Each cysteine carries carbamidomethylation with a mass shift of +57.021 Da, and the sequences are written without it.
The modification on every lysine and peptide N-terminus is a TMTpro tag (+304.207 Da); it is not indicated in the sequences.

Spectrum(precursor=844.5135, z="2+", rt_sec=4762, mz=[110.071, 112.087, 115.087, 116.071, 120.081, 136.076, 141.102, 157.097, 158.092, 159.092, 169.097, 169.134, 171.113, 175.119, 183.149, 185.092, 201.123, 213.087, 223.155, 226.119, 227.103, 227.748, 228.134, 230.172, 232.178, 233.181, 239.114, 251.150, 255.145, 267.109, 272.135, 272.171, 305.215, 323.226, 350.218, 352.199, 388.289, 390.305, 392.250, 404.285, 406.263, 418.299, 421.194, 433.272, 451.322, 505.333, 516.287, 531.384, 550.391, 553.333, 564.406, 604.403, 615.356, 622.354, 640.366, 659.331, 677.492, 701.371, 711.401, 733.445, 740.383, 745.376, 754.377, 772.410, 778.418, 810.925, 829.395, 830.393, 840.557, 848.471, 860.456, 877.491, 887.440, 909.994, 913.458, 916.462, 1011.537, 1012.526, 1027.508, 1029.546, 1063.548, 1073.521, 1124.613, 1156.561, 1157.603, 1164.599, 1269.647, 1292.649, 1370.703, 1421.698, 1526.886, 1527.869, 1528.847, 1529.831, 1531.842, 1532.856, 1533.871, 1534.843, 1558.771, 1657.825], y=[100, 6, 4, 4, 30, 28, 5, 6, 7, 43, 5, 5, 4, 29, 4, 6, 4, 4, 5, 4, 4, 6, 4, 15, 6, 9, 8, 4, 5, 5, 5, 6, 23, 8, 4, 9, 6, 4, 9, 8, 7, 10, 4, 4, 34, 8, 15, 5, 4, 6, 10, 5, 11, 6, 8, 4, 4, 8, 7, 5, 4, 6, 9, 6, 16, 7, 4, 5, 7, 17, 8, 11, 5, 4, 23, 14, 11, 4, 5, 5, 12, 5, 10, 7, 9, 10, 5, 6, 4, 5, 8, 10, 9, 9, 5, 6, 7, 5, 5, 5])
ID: SIVEDYLLK
Certainty: confident
Competing matches: none
Modifications: only the fixed ones; Mass error: +4.2 ppm; Organism: Homo sapiens; Measured neutral mass: 1687.012 Da; Order taken from the database: none
Annotation:
* 136.076 = immonium Y
* 305.215 = intact tag
* 392.250 = b1
* 451.322 = y1
* 505.333 = b2
* 564.406 = y2
* 604.403 = b3
* 677.492 = y3
* 733.445 = b4
* 840.557 = y4
* 848.471 = b5
* 1011.537 = b6
* 1124.613 = b7

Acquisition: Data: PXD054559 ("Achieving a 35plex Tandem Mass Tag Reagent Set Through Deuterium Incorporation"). The sample was obtained from Homo sapiens. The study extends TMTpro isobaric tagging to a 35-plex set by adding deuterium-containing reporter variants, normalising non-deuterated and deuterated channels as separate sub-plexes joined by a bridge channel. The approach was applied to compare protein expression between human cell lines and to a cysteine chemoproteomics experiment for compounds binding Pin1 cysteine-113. Enzymatic digestion was performed using trypsin. Note that fragmentation was by HCD.